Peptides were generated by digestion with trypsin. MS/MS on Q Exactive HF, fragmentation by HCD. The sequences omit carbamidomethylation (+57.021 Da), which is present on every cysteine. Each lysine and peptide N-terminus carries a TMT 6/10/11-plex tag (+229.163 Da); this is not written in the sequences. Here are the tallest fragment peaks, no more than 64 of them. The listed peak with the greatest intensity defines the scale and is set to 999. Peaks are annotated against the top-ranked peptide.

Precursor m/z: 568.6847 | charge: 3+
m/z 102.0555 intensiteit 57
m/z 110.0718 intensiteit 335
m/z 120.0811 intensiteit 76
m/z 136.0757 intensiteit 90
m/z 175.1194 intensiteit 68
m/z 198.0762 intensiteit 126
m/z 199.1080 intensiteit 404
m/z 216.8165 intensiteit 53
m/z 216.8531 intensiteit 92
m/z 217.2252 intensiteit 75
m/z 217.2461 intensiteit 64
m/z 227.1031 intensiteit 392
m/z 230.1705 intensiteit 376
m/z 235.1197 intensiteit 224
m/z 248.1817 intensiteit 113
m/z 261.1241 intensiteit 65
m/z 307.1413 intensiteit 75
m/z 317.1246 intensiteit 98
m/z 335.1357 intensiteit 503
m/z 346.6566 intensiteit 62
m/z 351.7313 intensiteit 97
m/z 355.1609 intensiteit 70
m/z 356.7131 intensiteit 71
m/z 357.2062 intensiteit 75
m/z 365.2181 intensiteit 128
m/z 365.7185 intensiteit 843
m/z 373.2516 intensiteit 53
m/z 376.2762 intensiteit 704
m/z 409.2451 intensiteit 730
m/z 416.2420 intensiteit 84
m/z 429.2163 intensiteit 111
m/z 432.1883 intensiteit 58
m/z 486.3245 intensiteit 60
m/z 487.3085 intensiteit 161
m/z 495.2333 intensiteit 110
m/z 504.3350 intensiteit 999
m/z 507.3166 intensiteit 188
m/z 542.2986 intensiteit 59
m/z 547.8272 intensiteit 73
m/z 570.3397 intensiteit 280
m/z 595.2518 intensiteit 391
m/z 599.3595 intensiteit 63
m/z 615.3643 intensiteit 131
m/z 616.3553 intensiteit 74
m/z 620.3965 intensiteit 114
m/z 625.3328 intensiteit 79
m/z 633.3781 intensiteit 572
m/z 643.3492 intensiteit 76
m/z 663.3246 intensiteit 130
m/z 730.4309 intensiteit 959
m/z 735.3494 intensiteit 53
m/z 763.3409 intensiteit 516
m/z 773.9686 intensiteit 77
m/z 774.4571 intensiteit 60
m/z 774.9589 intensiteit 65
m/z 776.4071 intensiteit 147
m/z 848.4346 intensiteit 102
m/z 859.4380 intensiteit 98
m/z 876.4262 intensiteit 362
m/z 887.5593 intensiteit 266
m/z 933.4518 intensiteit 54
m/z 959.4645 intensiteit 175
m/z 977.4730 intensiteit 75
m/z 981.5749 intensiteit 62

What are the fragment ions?
y(1) at 376.2762, y(2) at 507.3166, y(3) at 620.3965, y(6) at 887.5593, b(2)(2+) at 351.7313, b(3)(2+) at 409.2451, tag ion at 230.1705

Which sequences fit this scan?
KDDPGIIMK
Certainty: 0.98
Competing matches: none found

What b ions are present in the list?
b2 and b3.